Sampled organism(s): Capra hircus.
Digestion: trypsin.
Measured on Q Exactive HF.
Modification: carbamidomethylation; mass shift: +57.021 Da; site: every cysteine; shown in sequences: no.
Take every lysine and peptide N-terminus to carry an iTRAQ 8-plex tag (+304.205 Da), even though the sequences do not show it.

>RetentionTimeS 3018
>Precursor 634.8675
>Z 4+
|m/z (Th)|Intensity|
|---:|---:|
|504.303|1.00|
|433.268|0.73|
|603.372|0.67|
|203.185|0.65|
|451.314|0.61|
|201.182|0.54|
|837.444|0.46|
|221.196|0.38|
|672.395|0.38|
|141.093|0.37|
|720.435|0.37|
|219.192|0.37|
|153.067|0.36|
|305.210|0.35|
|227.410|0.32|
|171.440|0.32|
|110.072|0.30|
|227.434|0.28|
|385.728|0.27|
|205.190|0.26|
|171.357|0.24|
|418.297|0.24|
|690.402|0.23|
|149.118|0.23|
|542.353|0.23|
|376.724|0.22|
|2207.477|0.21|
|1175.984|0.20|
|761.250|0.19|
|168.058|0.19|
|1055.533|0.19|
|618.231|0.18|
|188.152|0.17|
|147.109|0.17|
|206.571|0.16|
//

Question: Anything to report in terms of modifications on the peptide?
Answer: Yes, oxidation on M5.

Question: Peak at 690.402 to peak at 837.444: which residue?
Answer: The gap is 147.042, which matches methionine (M) with oxidation, residue mass 147.035.

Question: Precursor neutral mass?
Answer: Mass (neutral) 2535.441 Da, computed as (m/z − 1.00728) × 4.

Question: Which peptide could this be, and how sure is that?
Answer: QAVSM[Oxidation]FLGAVEEAKK
Confidence: high, 99%
Next best: nothing close

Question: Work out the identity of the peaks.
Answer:
  451.31 y1
  542.35 y4^2+
  720.44 y8^2+
  433.27 b1
  504.30 b2
  603.37 b3
  690.40 b4
  837.44 b5
  672.40 b4-18
  305.21 intact tag

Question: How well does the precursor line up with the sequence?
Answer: The theoretical m/z is 634.8697, which gives an error of -3.5 ppm.

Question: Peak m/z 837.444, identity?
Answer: The m/z 837.444 peak is b5, meaning the first 5 residues (QAVSM), charge 1+.